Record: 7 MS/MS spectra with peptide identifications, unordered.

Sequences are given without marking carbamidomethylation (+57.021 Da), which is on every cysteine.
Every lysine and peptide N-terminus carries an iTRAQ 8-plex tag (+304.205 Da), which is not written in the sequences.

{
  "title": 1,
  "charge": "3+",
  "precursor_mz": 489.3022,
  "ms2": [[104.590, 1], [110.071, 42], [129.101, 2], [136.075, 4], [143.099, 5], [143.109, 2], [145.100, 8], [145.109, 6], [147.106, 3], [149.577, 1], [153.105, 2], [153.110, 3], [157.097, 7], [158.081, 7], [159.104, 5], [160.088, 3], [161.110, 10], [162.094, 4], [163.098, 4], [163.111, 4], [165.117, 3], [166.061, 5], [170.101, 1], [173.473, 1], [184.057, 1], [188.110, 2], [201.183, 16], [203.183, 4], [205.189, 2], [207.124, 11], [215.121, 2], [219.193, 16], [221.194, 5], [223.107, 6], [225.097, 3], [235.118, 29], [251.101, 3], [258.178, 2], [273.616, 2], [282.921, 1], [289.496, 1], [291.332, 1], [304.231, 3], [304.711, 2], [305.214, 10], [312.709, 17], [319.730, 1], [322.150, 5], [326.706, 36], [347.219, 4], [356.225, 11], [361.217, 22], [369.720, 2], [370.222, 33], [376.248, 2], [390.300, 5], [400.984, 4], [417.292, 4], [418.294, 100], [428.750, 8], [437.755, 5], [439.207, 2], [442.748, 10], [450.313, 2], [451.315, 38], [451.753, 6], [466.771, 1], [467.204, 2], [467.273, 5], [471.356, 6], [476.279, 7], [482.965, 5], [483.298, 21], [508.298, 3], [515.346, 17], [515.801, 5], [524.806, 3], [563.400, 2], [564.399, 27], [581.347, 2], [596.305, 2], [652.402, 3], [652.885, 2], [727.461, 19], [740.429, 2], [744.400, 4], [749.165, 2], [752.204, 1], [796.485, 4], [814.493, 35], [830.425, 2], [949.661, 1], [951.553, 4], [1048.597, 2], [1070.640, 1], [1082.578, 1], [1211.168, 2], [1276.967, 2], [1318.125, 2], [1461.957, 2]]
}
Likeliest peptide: IPHSYLK (almost certain, 99%)
Elemental formula: C55[13C]14H112N16[15N]2O16
Calculated mass: 1464.8914 Da
Order not shown by the fragments: none
Peak identities:
immonium H 110.071
immonium Y 136.075
internal PH-CO 207.124
internal SY-CO 223.107
internal HS 225.097
internal PH 235.118
internal SY 251.101
cleaved tag 305.214
internal PHS 322.150
b3++ 326.706
b4-H2O++ 361.217
b4++ 370.222
a1 390.300
b1 418.294
b5-H2O++ 442.748
y1 451.315
b5++ 451.753
y5-H2O++ 467.273
y5++ 476.279
parent-H2O+++ 483.298
b6++ 508.298
b2 515.346
y6-H2O++ 515.801
y6++ 524.806
y2 564.399
b3 652.402
y3 727.461
y4-H2O 796.485
y4 814.493
y5 951.553
y6 1048.597

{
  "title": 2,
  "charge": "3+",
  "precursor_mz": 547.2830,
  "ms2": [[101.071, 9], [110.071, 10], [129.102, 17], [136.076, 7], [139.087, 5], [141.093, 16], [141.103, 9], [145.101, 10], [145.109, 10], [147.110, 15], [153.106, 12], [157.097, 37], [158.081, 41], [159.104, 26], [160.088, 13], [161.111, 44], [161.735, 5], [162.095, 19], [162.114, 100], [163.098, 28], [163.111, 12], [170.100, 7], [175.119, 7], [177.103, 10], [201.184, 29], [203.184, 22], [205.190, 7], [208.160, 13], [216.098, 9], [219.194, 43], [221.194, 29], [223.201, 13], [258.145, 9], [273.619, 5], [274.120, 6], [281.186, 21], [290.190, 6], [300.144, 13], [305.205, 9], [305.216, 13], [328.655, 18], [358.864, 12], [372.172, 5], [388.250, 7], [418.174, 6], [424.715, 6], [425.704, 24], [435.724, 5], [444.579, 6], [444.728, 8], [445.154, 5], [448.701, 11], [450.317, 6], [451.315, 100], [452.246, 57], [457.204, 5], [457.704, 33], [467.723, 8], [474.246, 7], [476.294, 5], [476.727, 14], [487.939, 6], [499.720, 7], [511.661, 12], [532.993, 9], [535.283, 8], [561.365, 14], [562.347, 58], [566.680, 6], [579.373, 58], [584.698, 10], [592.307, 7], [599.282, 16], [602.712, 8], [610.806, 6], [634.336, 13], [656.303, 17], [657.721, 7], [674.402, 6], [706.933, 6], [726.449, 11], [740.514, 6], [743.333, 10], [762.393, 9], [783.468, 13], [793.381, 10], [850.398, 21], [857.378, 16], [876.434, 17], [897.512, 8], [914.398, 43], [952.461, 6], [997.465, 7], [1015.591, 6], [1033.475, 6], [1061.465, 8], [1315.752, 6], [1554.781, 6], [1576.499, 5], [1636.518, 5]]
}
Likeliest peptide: M(+15.99)M(+15.99)GSNGFQK (almost certain, 99%)
Elemental formula: C55[13C]14H114N18[15N]2O21S2
Calculated mass: 1638.8319 Da
Order not shown by the fragments: none
Peak identities:
immonium Q 101.071
y2++ 290.190
cleaved tag 305.216
y1 451.315
b1 452.246
b2-CH4SO 535.283
y2-H2O 561.365
y2-NH3 562.347
y2 579.373
b3-CH4SO 592.307
b2 599.282
b3 656.303
y3 726.449
b4 743.333
y4 783.468
b5-CH4SO 793.381
b6-CH4SO 850.398
b5 857.378
y5 897.512
b6 914.398
b7-CH4SO 997.465
a7 1033.475
b7 1061.465

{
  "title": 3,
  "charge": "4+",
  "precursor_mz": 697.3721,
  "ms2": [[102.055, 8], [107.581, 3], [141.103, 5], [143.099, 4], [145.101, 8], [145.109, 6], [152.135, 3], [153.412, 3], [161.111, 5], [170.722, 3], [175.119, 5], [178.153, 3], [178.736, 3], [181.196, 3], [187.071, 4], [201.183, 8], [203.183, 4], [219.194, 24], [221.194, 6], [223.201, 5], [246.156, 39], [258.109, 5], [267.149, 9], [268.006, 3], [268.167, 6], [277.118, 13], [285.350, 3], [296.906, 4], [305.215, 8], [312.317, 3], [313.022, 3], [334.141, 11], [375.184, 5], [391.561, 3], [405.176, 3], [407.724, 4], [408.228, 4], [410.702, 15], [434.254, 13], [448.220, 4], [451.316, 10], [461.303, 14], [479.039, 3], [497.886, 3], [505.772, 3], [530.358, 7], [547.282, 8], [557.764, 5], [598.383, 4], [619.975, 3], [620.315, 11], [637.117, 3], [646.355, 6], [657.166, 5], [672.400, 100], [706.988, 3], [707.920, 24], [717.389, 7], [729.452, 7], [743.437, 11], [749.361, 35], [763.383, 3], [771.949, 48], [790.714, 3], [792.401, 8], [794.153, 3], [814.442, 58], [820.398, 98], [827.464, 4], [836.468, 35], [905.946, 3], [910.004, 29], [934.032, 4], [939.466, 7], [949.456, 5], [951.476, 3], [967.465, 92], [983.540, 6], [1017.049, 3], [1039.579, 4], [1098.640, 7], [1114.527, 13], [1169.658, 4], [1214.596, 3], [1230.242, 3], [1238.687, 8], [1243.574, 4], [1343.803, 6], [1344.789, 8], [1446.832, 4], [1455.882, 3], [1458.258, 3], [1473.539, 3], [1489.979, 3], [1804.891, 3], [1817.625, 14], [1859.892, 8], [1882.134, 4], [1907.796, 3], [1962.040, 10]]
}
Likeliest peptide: EGEEAFFEGAAPKPAVVSDAR at M+1 (almost certain, 99%)
Elemental formula: C110[13C]14H193N31[15N]2O39
Calculated mass: 2784.4544 Da
Order not shown by the fragments: G2-E3, P12-K13, S18-D19
Peak identities:
immonium E 102.055
y1 175.119
internal GE 187.071
y2 246.156
internal EGA 258.109
internal PAV 268.167
internal FE 277.118
cleaved tag 305.215
internal FEG 334.141
internal FEGA 405.176
y8++ 407.724
y8++ isotope 408.228
b1 434.254
y4 448.220
internal PK 530.358
y5 547.282
b3 620.315
y6 646.355
y10++ 672.400
y11++ 707.920
y7 717.389
y12++ 743.437
b4 749.361
y13++ 771.949
a5 792.401
y8 814.442
b5 820.398
y14-H2O++ 827.464
y14++ 836.468
y15++ 910.004
a6 939.466
b6-H2O 949.456
b6 967.465
y16++ 983.540
b7 1114.527
b8 1243.574
y10 1343.803
y10 isotope 1344.789

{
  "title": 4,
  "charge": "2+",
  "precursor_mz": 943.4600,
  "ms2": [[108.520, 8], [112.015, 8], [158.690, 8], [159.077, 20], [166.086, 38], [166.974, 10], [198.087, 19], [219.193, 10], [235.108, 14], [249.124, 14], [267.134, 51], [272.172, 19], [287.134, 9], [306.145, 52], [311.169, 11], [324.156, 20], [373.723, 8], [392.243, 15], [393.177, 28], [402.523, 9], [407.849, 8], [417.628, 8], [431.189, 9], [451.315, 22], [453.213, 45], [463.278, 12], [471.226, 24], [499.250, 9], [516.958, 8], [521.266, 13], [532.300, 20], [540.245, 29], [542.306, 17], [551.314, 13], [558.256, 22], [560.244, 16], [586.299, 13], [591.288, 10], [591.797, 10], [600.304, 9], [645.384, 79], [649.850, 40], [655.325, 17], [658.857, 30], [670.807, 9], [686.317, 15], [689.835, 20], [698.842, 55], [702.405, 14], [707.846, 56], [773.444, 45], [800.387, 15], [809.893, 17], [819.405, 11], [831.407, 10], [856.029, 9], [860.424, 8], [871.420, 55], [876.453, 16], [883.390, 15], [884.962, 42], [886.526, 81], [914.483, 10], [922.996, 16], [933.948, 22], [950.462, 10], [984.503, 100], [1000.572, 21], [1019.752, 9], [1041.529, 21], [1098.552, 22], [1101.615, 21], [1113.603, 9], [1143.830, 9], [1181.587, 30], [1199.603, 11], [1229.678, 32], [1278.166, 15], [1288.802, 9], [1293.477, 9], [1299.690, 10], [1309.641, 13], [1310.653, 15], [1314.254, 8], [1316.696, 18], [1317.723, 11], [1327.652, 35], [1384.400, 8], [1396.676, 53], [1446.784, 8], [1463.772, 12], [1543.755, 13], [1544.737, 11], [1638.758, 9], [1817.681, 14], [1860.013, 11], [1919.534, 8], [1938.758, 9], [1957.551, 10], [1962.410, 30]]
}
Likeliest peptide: SAS(+79.97)IGALGGTQSFGTF at M+1 (almost certain, 99%)
Elemental formula: C73[13C]7H126N20[15N]O29P
Calculated mass: 1883.8973 Da
Order not shown by the fragments: S3-G5
Peak identities:
internal GT 159.077
y1 166.086
internal SF 235.108
y2-H2O 249.124
y2 267.134
internal GTQ 287.134
y3-H2O 306.145
y3 324.156
b1 392.243
internal SFGT 393.177
y4-H2O 453.213
b2 463.278
y4 471.226
b3-H3PO4 532.300
y5-H2O 540.245
y5 558.256
b4-H3PO4 645.384
y6 686.317
b5-H3PO4 702.405
b6-H3PO4 773.444
b5 800.387
b6 871.420
y9-H2O 883.390
b7-H3PO4 886.526
parent-H2O++ 933.948
b7 984.503
b9-H3PO4 1000.572
b8 1041.529
b9 1098.552
b10-H3PO4 1101.615
b10-H2O 1181.587
b10 1199.603
b11-H3PO4 1229.678
b11-H2O 1309.641
b11-NH3 1310.653
b12-H3PO4 1316.696
b11 1327.652
b12-H2O 1396.676
b13-H3PO4 1463.772
b13-H2O 1543.755
b13-NH3 1544.737

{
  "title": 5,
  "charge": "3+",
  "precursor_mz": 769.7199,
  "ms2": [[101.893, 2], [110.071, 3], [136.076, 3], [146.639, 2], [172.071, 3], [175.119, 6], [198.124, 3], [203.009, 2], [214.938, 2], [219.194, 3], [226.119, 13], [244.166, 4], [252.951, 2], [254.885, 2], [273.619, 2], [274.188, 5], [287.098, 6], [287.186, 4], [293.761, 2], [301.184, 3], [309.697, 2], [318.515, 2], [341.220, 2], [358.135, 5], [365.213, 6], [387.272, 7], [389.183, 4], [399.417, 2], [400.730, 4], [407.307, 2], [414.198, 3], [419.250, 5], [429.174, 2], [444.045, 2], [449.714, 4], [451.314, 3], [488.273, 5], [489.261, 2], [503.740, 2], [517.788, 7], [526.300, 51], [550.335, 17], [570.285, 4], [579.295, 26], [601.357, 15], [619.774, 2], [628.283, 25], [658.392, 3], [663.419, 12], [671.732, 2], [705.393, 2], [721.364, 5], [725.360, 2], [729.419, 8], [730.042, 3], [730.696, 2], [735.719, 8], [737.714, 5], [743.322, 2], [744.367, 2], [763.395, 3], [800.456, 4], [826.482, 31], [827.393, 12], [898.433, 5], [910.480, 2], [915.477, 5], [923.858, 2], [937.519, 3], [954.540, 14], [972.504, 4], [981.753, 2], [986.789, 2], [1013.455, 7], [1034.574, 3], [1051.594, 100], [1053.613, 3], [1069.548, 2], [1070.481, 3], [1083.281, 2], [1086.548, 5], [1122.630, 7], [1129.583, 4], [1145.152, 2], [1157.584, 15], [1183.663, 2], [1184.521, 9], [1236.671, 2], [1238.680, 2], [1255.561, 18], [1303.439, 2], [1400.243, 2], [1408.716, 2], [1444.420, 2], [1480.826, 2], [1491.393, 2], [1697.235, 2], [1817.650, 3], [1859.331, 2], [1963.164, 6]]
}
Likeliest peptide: NS(+79.97)LQADGNAPQYLYIVR at M+1 (almost certain, 99%)
Elemental formula: C92[13C]7H157N27[15N]O33P
Calculated mass: 2305.1411 Da
Order not shown by the fragments: N1-Q4
Peak identities:
immonium Y 136.076
internal GN 172.071
y1 175.119
internal PQ-CO 198.124
internal PQ 226.119
y2 274.188
internal DGN 287.098
internal ADGN 358.135
y3 387.272
internal PQY 389.183
b2-H3PO4 488.273
y8-NH3++ 517.788
y8++ 526.300
y4 550.335
b3-H3PO4 601.357
y5 663.419
b4-H3PO4 729.419
b5-H3PO4 800.456
y6 826.482
b4 827.393
b5 898.433
b6-H3PO4 915.477
y7-NH3 937.519
y7 954.540
b7-H3PO4 972.504
b6 1013.455
y8-NH3 1034.574
y8 1051.594
b7 1070.481
b8-H3PO4 1086.548
y9 1122.630
b9-H3PO4 1157.584
b8 1184.521
y10 1236.671
b9 1255.561
y12 1408.716

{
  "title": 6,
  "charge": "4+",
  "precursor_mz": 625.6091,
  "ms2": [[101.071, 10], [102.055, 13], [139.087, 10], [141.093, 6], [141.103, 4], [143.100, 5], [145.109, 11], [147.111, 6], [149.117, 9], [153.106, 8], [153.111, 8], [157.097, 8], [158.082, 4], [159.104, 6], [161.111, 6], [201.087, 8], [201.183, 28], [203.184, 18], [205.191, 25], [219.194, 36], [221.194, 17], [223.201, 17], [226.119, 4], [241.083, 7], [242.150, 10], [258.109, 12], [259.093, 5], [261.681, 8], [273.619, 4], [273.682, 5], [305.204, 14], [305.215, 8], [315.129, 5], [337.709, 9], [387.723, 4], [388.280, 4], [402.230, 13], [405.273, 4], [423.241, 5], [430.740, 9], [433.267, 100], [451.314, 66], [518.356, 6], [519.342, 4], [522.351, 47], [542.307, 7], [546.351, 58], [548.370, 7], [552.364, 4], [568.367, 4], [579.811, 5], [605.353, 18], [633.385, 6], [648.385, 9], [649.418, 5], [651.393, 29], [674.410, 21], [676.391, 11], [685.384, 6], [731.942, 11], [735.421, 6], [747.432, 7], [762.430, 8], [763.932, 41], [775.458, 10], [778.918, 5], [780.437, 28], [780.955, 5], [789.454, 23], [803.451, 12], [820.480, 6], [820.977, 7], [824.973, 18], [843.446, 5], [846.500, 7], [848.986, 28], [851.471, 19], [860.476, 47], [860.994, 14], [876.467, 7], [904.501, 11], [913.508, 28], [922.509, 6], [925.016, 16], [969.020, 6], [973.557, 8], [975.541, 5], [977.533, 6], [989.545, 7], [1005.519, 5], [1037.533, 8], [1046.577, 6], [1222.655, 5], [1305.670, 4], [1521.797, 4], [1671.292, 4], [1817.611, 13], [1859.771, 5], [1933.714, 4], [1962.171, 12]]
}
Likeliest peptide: QIQEGLGKDAAEEAK (almost certain, 99%)
Elemental formula: C87[13C]21H183N28[15N]3O35
Calculated mass: 2498.4108 Da
Order not shown by the fragments: none
Peak identities:
immonium Q 101.071
immonium E 102.055
internal AE 201.087
internal EE-H2O 241.083
internal IQ 242.150
internal QE 258.109
internal EE 259.093
y2++ 261.681
cleaved tag 305.215
internal QEG 315.129
a1 405.273
b1 433.267
y1 451.314
a2 518.356
y2 522.351
b2 546.351
internal GKD 605.353
y3-H2O 633.385
y3 651.393
b3 674.410
internal GKDA 676.391
b8++ 731.942
y8++ 735.421
y4-H2O 762.430
y9++ 763.932
a4 775.458
y4 780.437
b9++ 789.454
b4 803.451
y10++ 820.480
y10++ isotope 820.977
b10++ 824.973
b5-NH3 843.446
y11++ 848.986
y5 851.471
b5 860.476
y6-H2O 904.501
y12++ 913.508
y6 922.509
b12++ 925.016
y13-NH3++ 969.020
b6 973.557
y13++ 977.533
b13++ 989.545
y7 1037.533

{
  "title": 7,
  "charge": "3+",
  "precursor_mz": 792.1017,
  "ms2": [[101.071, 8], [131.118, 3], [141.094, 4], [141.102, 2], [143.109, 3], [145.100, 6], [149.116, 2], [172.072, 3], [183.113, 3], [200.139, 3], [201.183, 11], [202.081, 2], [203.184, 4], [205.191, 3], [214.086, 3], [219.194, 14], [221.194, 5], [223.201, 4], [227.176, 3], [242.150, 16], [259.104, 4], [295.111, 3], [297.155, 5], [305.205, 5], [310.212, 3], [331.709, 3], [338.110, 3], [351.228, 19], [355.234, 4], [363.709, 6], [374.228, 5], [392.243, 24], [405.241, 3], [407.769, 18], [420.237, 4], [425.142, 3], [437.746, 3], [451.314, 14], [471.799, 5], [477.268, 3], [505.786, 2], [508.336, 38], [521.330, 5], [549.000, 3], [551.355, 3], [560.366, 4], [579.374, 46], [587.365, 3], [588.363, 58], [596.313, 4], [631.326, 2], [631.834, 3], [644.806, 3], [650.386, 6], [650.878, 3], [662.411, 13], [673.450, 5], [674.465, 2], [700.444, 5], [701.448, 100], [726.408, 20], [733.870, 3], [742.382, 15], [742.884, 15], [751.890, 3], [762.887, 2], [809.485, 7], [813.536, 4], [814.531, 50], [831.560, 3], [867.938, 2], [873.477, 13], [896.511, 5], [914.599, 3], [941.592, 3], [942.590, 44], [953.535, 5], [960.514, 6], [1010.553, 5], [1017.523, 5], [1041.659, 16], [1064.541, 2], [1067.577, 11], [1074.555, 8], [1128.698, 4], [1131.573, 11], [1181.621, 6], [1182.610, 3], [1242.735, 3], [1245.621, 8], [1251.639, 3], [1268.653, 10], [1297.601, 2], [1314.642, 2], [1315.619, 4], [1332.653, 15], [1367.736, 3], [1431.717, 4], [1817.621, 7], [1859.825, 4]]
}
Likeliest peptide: SPVIIQVSNGGGSFM(+15.99)AGK at M+1 (almost certain, 99%)
Elemental formula: C90[13C]14H173N27[15N]2O31S
Calculated mass: 2372.2983 Da
Order not shown by the fragments: P2-V3
Peak identities:
immonium Q 101.071
internal NG 172.072
internal SN 202.081
internal II 227.176
internal IQ 242.150
internal SNG 259.104
internal FM(+15.99) 295.111
internal PVI 310.212
y4-CH4SO++ 331.709
internal IIQ 355.234
y4++ 363.709
b1 392.243
y1 451.314
y2 508.336
internal PVIIQ 551.355
a3 560.366
y3 579.374
b3 588.363
y4-CH4SO 662.411
a4 673.450
b4 701.448
y4 726.408
y5-CH4SO 809.485
b5 814.531
y5 873.477
y6-CH4SO 896.511
a6 914.599
b6 942.590
y7-CH4SO 953.535
y6 960.514
y8-CH4SO 1010.553
y7 1017.523
b7 1041.659
y9-CH4SO 1067.577
y8 1074.555
b8 1128.698
y9 1131.573
y10-CH4SO 1181.621
y10-CH4SO isotope 1182.610
b9 1242.735
y10 1245.621
y11-CH4SO 1268.653
y11-H2O 1314.642
y11-NH3 1315.619
y11 1332.653
y12-CH4SO 1367.736
y12 1431.717

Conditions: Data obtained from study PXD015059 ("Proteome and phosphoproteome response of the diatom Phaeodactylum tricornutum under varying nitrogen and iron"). Organism(s): Phaeodactylum tricornutum. Which instrument? LTQ Orbitrap Velos.